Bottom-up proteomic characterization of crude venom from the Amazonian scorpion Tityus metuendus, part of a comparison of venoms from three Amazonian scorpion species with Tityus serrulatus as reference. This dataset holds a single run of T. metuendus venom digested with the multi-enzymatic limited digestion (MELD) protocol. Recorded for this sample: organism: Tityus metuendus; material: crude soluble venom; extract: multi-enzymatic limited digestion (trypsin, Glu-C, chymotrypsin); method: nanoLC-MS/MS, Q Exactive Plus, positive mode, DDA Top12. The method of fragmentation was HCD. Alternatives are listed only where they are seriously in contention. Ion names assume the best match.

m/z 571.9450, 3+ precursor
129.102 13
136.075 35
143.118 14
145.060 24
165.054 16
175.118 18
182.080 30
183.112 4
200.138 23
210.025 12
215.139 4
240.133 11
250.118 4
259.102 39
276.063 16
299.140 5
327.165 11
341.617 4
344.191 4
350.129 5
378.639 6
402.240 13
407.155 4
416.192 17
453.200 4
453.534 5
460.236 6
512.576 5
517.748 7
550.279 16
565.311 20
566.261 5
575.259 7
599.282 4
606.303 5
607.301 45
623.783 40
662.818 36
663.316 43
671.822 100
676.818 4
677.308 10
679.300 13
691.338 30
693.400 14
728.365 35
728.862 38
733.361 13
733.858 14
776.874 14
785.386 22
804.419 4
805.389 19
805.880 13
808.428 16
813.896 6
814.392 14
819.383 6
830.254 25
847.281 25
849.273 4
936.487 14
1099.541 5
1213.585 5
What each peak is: 175.12 y1 +R; 402.24 y3 +QV; 565.31 y4 +Y; 693.40 y5 +K; 808.43 y6 +D; 936.49 y7 +Q; 1099.54 y8 +Y; 550.28 y8^2; 1213.59 y9 +N; 607.30 y9^2; 671.82 y10^2 +E; 728.37 y11^2 +I; 785.39 y12^2 +N; 813.90 y13^2 +G; 145.06 b2 +SG; 259.10 b3 +N; 575.26 b10^2; 460.24 y7-17^2; 662.82 y10-18^2; 663.32 y10-17^2; 776.87 y12-17^2; 805.39 y13-17^2; 566.26 prec-17^3; 407.16 internal ENY; 136.08 imm(Y); 728.86 y11^2 M+1
Potential peptides:
1. SGNIENYQDKYQVR (99%)
Mods: none
Monoisotopic mass: 1712.8118 Da
Mass error: +0.8 ppm
Explained intensity: 57%
Bonds covered: 12 of 13
Measured neutral mass: 1712.813 Da
Order not fixed by the main ion series: Q12-V13